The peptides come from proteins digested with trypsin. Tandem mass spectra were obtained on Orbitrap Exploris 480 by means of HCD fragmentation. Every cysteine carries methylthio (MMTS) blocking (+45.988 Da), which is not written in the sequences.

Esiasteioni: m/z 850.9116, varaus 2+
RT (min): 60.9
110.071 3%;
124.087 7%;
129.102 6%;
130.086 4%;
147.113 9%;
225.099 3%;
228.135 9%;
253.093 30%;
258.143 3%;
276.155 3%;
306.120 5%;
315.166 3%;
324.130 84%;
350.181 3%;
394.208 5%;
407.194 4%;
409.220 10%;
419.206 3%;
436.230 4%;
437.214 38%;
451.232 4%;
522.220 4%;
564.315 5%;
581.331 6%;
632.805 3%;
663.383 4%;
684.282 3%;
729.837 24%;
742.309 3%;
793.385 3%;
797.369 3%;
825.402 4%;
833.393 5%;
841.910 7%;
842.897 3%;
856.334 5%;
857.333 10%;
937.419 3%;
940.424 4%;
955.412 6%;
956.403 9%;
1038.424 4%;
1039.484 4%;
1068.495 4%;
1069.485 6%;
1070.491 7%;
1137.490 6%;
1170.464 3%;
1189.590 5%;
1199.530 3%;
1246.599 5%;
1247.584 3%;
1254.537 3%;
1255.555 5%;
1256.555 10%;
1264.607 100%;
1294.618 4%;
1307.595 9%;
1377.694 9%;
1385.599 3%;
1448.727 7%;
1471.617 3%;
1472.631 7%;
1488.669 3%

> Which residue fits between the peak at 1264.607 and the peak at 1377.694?
Difference 113.087, in line with leucine or isoleucine (L/I) (residue mass 113.084).

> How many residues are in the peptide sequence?
It has 15 residues.

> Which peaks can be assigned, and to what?
  147.113 y1 +K
  581.331 y5
  825.402 y7 +ED
  940.424 y8 +D
  1039.484 y9 +V
  1264.607 y11 +PQ
  632.805 y11^2+
  1377.694 y12 +I
  1448.727 y13 +A
  253.093 b2 +DH
  324.130 b3 +A
  437.214 b4 +I
  129.102 y1-H2O
  130.086 y1-NH3
  1246.599 y11-H2O
  1247.584 y11-NH3
  306.120 b3-H2O
  419.206 b4-H2O
  225.099 a2
  409.220 a4
  841.910 prec-H2O^2+
  228.135 QV internal
  684.282 PQVDED internal
  110.071 H immonium

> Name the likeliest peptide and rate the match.
DHAIPQVDEDLGTYK
Confidence in the match: high